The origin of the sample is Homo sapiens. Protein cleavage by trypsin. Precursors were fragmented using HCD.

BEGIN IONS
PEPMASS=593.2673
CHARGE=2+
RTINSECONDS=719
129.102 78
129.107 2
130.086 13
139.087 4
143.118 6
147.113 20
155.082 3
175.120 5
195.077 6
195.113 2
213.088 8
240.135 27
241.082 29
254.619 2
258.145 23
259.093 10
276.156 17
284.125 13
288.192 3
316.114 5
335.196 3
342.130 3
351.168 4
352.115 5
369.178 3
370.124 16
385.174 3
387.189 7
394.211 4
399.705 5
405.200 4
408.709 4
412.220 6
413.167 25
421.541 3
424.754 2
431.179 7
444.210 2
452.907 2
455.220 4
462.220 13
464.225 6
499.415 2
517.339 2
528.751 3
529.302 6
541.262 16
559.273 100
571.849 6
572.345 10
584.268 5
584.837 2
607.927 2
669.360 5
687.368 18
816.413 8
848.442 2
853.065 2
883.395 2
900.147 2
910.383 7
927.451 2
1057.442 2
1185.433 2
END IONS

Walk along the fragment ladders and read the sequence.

The neutral mass of the precursor (m/z 593.2673, 2+) is 1184.520 Da.

The y series goes from the C-terminus, and its starting value is water plus a proton (19.018):
y1 147.113: +128.095 = K
y2 276.156: +129.043 = E
y3 405.200: +129.044 = E
y4 462.220: +57.020 = G
y5 559.273: +97.053 = P
y6 687.368: +128.095 = K
y7 816.413: +129.045 = E
What is left from the last y ion to MH+: 369.11 = unidentified residues

b ions: N-terminus first, starting mass one proton (1.007):
b? 241.082: +240.075 = unidentified residues
b? 370.124: +129.042 = E
b? 910.383: +540.259 = unidentified residues
Subtracting water and the last b ion from MH+: 257.13 = possibly A + W, or E + K, or R + T (order not shown)

Combined: (240.075 Da)EEKPGEEK. These steps give only the mass of each gap.

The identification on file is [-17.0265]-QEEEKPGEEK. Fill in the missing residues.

Gap 240.075 -> [-17.0265]-QE (240.075)
Peptide mass: 1184.520 Da (calculated).

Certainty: 99%
Peak annotations:
ion	m/z
y1	147.113
y2	276.156
y3	405.200
y4	462.220
y5	559.273
y6	687.368
y7	816.413
y7(2+)	408.709
b2	241.082
b3	370.124
b8	910.383
y1-H2O	129.102
y1-NH3	130.086
y2-H2O	258.145
y3-H2O	387.189
y4-H2O	444.210
y5-H2O	541.262
y6-H2O	669.360
y7-H2O(2+)	399.705
y8-H2O	927.451
y8-H2O(2+)	464.225
y9-H2O(2+)	528.751
b3-H2O	352.115
a2	213.088
a3	342.130
prec-H2O(2+)	584.268
int(PG)	155.082
int(EE)	259.093
int(PGE)	284.125
int(GEE)	316.114
int(EKPG)	412.220
int(PGEE)	413.167